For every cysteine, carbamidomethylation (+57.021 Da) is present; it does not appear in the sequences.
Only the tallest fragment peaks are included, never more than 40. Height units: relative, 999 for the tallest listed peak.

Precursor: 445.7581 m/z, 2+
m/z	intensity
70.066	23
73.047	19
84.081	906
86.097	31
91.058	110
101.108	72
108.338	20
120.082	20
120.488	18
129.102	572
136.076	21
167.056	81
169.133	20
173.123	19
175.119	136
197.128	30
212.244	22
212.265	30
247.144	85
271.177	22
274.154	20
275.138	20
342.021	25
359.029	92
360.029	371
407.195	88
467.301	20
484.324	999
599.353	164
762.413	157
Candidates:
* KYDPVIR, confident
Calculated mass: 889.5022 Da
Precursor mass error: -0.6 ppm
Bond coverage: 4 of 6
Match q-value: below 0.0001
From protein: 50S ribosomal protein L33 (rpmG, A0ACD4B5S9)
Position in protein: 41-47
Neutral mass: 889.502 Da
Order not shown by the fragments: P4-I6
Explained peaks:
70.07: immonium P
84.08: immonium K-NH3
86.10: immonium L/I
101.11: a1
136.08: immonium Y
169.13: internal-PV-CO
175.12: y1
197.13: internal-PV
271.18: y2-NH3
274.15: b2-H2O
275.14: b2-NH3
407.20: b3
467.30: y4-NH3
484.32: y4
599.35: y5
762.41: y6

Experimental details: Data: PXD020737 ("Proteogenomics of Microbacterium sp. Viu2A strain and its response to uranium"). Organism of origin: Microbacterium sp. Recorded for this sample: strain: Viu2A. Proteins were cut into peptides with trypsin. The peptides were measured on Q Exactive HF.